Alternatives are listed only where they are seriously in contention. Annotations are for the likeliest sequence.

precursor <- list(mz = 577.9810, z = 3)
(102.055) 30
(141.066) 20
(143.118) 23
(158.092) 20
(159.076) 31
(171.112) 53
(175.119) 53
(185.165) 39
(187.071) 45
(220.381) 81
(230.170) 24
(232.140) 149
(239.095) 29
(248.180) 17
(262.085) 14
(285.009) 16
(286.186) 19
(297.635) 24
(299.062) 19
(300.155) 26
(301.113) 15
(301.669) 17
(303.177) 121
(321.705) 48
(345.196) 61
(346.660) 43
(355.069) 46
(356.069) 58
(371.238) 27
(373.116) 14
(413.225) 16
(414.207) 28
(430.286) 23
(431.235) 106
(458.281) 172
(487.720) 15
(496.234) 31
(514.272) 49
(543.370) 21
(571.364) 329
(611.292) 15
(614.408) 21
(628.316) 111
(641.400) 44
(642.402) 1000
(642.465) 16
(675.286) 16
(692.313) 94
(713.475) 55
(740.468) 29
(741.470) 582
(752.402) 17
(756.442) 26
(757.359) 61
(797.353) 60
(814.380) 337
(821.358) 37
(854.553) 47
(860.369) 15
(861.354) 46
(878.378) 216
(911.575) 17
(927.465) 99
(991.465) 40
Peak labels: 175.119 -> y(1); 232.140 -> y(2); 303.177 -> y(3); 431.235 -> y(4); 692.313 -> y(6); 346.660 -> y(6)(2+); 821.358 -> y(7); 878.378 -> y(8); 991.465 -> y(9); 496.234 -> y(9)(2+); 345.196 -> b(1); 458.281 -> b(2); 571.364 -> b(3); 642.402 -> b(4); 741.470 -> b(5); 854.553 -> b(6); 911.575 -> b(7); 158.092 -> y(1)-NH3; 413.225 -> y(4)-H2O; 414.207 -> y(4)-NH3; 514.272 -> y(5)-CH4SO; 628.316 -> y(6)-CH4SO; 675.286 -> y(6)-NH3; 757.359 -> y(7)-CH4SO; 814.380 -> y(8)-CH4SO; 860.369 -> y(8)-H2O; 861.354 -> y(8)-NH3; 927.465 -> y(9)-CH4SO; 487.720 -> y(9)-NH3(2+); 430.286 -> a(2); 543.370 -> a(3); 614.408 -> a(4); 713.475 -> a(5); 143.118 -> int. AV-CO; 159.076 -> int. GE-CO; 171.112 -> int. AV; 187.071 -> int. GE; 262.085 -> int. NM[+15.9949]; 300.155 -> int. LGE; 301.113 -> int. GEN; 102.055 -> imm. E; 230.170 -> whole tag
Interpretation: [+229.1629]-DLIAVLGENM[+15.9949]QAGR [99%]
Modified residues: a TMT 6/10/11-plex tag on the N-terminus and oxidation on M10 | Theoretical neutral mass: 1730.9188 Da | Error: +1.4 ppm | Matched intensity: 86% | Backbone bonds with an ion: 12 of 13 | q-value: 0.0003 | Protein's organism: Oceanidesulfovibrio marinus | Observed mass: 1730.921 Da

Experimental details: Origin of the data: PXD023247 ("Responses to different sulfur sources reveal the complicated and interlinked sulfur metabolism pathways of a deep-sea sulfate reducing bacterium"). The sample was obtained from Oceanidesulfovibrio marinus. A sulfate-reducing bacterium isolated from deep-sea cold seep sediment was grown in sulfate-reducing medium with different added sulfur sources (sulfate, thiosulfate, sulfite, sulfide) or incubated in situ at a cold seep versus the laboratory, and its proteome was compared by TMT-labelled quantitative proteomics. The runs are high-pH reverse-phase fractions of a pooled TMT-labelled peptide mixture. Conditions of this sample: run type: fraction series; strain: CS1; material: cells. Peptides were generated by digestion with trypsin. Data were collected with HCD fragmentation on Q Exactive Plus.